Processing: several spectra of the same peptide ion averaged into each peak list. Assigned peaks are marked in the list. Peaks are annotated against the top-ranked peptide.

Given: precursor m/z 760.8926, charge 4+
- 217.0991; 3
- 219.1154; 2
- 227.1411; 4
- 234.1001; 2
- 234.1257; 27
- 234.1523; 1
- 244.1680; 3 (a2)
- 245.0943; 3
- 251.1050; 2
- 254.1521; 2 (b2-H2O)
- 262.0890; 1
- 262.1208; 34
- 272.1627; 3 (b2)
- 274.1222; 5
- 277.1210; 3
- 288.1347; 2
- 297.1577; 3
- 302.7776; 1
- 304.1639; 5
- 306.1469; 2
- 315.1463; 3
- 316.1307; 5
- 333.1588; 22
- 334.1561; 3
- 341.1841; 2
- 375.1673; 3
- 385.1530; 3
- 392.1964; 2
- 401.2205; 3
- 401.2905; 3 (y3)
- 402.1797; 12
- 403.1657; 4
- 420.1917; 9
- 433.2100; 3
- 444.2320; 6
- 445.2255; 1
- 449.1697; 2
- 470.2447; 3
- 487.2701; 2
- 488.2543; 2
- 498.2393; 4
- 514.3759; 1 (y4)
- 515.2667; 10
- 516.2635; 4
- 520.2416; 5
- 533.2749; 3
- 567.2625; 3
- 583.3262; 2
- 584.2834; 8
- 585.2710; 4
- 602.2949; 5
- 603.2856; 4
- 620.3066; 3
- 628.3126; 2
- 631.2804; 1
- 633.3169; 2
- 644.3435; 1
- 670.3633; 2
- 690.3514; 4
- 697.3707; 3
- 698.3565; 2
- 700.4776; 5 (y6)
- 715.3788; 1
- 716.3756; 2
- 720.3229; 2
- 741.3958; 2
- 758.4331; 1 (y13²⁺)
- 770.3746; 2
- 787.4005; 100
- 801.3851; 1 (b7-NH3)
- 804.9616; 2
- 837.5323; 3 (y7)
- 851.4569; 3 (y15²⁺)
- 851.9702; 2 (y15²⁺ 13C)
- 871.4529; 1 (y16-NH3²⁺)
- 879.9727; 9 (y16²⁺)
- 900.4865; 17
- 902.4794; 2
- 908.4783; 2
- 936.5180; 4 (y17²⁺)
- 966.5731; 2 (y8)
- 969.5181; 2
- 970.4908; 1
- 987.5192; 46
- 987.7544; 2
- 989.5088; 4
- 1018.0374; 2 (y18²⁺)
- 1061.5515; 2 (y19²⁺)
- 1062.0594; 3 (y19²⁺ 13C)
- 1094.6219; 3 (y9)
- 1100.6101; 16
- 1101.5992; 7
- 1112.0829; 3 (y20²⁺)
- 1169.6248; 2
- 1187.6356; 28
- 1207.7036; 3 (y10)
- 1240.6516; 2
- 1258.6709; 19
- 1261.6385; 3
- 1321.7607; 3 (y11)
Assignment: [+57.0215]-LTNGFEVTSYIGGEGHNLQEHSVILIR [45%]; else LTNGFE[+57.0215]VTSYIGGEGHNLQEHSVILIR [45%]
Taxon: Escherichia coli

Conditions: Sample from Escherichia coli. Ion dissociation was performed by HCD.